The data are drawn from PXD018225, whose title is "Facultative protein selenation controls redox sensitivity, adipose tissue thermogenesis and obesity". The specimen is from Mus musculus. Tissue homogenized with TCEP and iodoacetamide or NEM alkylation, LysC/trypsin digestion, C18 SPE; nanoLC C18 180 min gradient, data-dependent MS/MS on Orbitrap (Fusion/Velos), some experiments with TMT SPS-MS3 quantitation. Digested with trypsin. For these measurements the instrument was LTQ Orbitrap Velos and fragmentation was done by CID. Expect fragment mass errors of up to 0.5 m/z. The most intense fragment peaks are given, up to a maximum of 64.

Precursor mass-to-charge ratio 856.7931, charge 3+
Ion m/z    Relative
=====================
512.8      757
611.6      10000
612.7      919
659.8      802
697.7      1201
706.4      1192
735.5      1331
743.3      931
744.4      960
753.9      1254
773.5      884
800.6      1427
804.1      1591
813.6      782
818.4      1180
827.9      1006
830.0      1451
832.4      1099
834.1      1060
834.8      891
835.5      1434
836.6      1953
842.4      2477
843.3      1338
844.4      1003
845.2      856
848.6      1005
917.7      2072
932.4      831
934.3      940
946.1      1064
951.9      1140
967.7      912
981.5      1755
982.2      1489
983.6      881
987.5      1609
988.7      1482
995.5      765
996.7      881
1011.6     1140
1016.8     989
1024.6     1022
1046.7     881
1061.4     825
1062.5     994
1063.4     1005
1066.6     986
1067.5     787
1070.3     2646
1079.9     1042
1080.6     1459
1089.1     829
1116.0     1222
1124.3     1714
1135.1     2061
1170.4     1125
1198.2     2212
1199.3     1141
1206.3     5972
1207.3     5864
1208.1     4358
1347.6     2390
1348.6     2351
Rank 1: (tmt)-AEYLC(nem)QIGDK(tmt)EGALTAFR (99%)
Chemical formula: C109[13C]8H184N26[15N]2O34S | Calculated mass: 2567.3460 Da | Mass error: +4.5 ppm | Matched intensity: 33% | Backbone bonds with an ion: 11 of 17 | Protein's organism: Mus musculus | Order taken from the database: A1-E2, G8-D9, K10-E11, L14-A16, F17-R18
Annotation: 735.5 is y7; 611.6 is y9 2+; 697.7 is y11 2+; 753.9 is y12 2+; 932.4 is y14 2+; 988.7 is y15 2+; 1070.3 is y16 2+; 706.4 is b4; 934.3 is b5; 1062.5 is b6; 1347.6 is b9; 917.7 is b11 2+; 946.1 is b12 2+; 981.5 is b13 2+; 1124.3 is b16 2+; 1348.6 is b9 iso1